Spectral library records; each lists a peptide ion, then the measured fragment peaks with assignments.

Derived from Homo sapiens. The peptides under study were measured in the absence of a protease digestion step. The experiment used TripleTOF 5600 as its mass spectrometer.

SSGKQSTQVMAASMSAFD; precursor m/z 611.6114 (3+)
120.079 | 100.0 "immonium F"
129.100 | 7.4
134.042 | 26.8 "y1"
201.064 | 7.6
205.094 | 6.4
207.094 | 11.4
219.111 | 5.8 "int. AF"
230.113 | 7.5 "int. TQ"
281.110 | 67.4 "y2"
288.098 | 12.4
343.140 | 6.7
359.131 | 8.6
359.142 | 6.5
360.198 | 5.7 "b4"
452.220 | 8.9 "b9(2+)"
452.248 | 5.9
575.280 | 10.0 "b6"
632.307 | 13.3 "b13(2+)"
688.817 | 7.1 "b14-H2O(2+)"
732.337 | 19.5 "b15-H2O(2+)"
786.370 | 9.7 "b8-H2O"
787.355 | 7.2 "b8-NH3"
804.357 | 21.8
804.382 | 27.1 "b8"
804.395 | 19.2
885.397 | 7.3
903.435 | 34.4
903.462 | 21.8 "b9"
903.490 | 9.7
930.384 | 6.1 "y9"
1034.470 | 14.2
1034.482 | 8.1 "b10"
1034.511 | 14.2
1034.520 | 6.6
1034.528 | 6.1
1087.512 | 8.9 "b11-H2O"
1087.537 | 8.1
1105.509 | 26.8 "b11"
1105.563 | 6.8
1176.547 | 10.7
1176.572 | 12.5 "b12"
1176.598 | 5.6
1189.494 | 6.1
1221.621 | 13.2
1221.669 | 9.7
1245.577 | 27.0 "b13-H2O"
1259.660 | 6.4
1263.557 | 6.6
1263.600 | 10.4 "b13"
1445.680 | 6.4
1462.689 | 9.5
1462.732 | 18.4
1463.639 | 18.1 "b15-H2O"
1481.647 | 9.0 "b15"
1516.688 | 9.8
1516.732 | 10.9
1534.674 | 18.5
1534.699 | 33.4 "b16-H2O"
1534.726 | 34.6
1552.711 | 9.6 "b16"
1552.735 | 19.1
1699.754 | 17.5 "b17"
1830.719 | 5.8
1831.722 | 7.8
Chance of being right: 0.99

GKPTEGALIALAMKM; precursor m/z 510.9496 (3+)
129.100 | 100.0
129.111 | 21.1
150.057 | 20.7 "y1"
185.126 | 43.8
186.125 | 14.1 "b2"
256.164 | 31.2 "int. ALA"
260.131 | 17.9
260.137 | 15.6
278.147 | 61.2
278.158 | 29.4 "y2"
409.182 | 14.4
409.193 | 43.9 "y3"
409.212 | 14.1
480.225 | 78.6 "y4"
480.238 | 38.5
480.250 | 14.7
541.295 | 17.3
569.296 | 27.1 "int. PTEGAL"
569.304 | 15.9
569.315 | 13.5
593.293 | 21.7
593.308 | 43.8
593.317 | 50.6 "y5"
593.324 | 24.9
593.334 | 15.6
641.314 | 20.7
641.320 | 13.1
641.327 | 13.1 "b7"
641.348 | 13.1
663.367 | 19.0
663.386 | 23.3
663.405 | 26.7
663.423 | 14.9
664.338 | 52.4
664.349 | 50.3 "y6"
664.358 | 49.8 "y13-H2O(2+)"
664.366 | 57.8
682.372 | 15.8
682.383 | 15.8 "b14-H2O(2+)"
754.361 | 13.6
754.384 | 18.9
754.401 | 59.4
754.413 | 70.4 "b8"
754.424 | 40.8
754.434 | 21.6
754.442 | 18.9
773.419 | 13.4
776.407 | 15.3
776.477 | 23.3
776.492 | 60.2
776.505 | 15.7
867.477 | 36.3
867.491 | 22.4 "b9"
867.516 | 14.1
889.576 | 33.2
938.491 | 21.8
938.521 | 19.8
938.536 | 25.8 "b10"
938.567 | 14.2
1051.637 | 23.5 "b11"
1381.777 | 46.4 "b14"
1381.802 | 39.3
1381.829 | 26.0
1530.863 | 34.2
Chance of being right: 0.99

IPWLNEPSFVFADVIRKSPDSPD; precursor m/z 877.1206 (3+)
129.096 | 13.9
138.057 | 8.4
231.095 | 30.0 "y2"
239.155 | 10.8
244.093 | 10.7
249.105 | 10.7
256.143 | 24.5
284.139 | 27.6
335.159 | 12.5
369.184 | 16.0
385.178 | 8.5
397.207 | 17.2
405.216 | 10.8
414.215 | 12.7 "int. WLN"
421.273 | 8.6
451.213 | 11.6 "y8(2+)"
479.221 | 8.8
482.299 | 8.8
494.243 | 11.7
510.297 | 9.9 "b4"
517.129 | 14.8
530.213 | 12.0 "y5"
532.272 | 9.4
543.234 | 10.2
563.229 | 8.3
624.340 | 9.2 "b5"
635.249 | 9.9
647.327 | 9.2
682.301 | 9.1
745.336 | 9.8 "y7"
753.386 | 17.4 "b6"
793.361 | 10.0
793.495 | 12.9
798.400 | 10.1
806.376 | 11.3
911.496 | 8.3
933.493 | 11.2
945.499 | 8.4
980.486 | 8.5
1084.577 | 12.2 "b9"
1113.609 | 12.3 "y10"
1129.620 | 14.1
1147.607 | 11.5 "b20-H2O(2+)"
1216.636 | 10.8
1228.640 | 14.5 "y11"
1248.663 | 9.1 "b22(2+)"
1260.697 | 9.3
1299.671 | 20.3 "y12"
1428.713 | 9.5 "y13-H2O"
1446.706 | 15.3 "y13"
1447.791 | 11.5
1591.893 | 9.9
1784.856 | 11.2
1801.887 | 14.4
1875.946 | 46.8
1902.097 | 8.3
1987.962 | 16.5 "y18-H2O"
2056.856 | 8.3
2120.048 | 29.1 "y19"
2233.103 | 29.1 "y20"
2398.248 | 10.5
2418.179 | 26.1
2515.218 | 14.5
2628.320 | 100.0
Chance of being right: 0.99

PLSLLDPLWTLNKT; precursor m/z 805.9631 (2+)
129.100 | 46.6
136.073 | 34.4
211.140 | 70.8 "b2"
231.097 | 68.4
239.151 | 25.2
244.114 | 75.6
273.068 | 46.4
284.197 | 30.2
298.172 | 51.4 "b3"
326.148 | 30.6
329.177 | 41.6 "int. TLN"
355.195 | 25.0
365.287 | 42.1
388.094 | 84.9
397.232 | 49.6
401.245 | 37.3
411.244 | 45.8 "b4"
451.239 | 32.5
465.193 | 27.2
470.254 | 38.2
473.189 | 54.6
475.285 | 54.6 "y4"
480.266 | 27.4
486.214 | 32.9
517.276 | 29.8
530.248 | 33.4
559.325 | 28.1 "y5-NH3"
584.312 | 30.3
639.374 | 69.1 "b6"
645.281 | 30.9
669.325 | 47.7
684.310 | 29.2
736.334 | 25.7
751.425 | 23.9
753.351 | 23.9
758.377 | 23.9
762.408 | 36.7 "y6"
825.390 | 24.4
891.452 | 24.9
908.492 | 28.1
940.480 | 38.2
972.568 | 50.3 "y8"
1020.547 | 53.2
1054.461 | 26.0
1087.566 | 59.8 "y9"
1165.603 | 26.9
1192.580 | 33.8
1200.655 | 40.7 "y10"
1209.554 | 27.3
1233.622 | 24.3
1237.623 | 24.4
1263.693 | 27.6
1338.726 | 35.2
1387.623 | 26.3
1400.785 | 100.0 "y12"
1402.700 | 25.2
1485.877 | 54.1
1531.652 | 29.5
1743.890 | 34.4
1935.047 | 24.3
1936.896 | 24.3
2029.002 | 33.1
2185.049 | 25.7
2537.390 | 35.4
Chance of being right: 0.99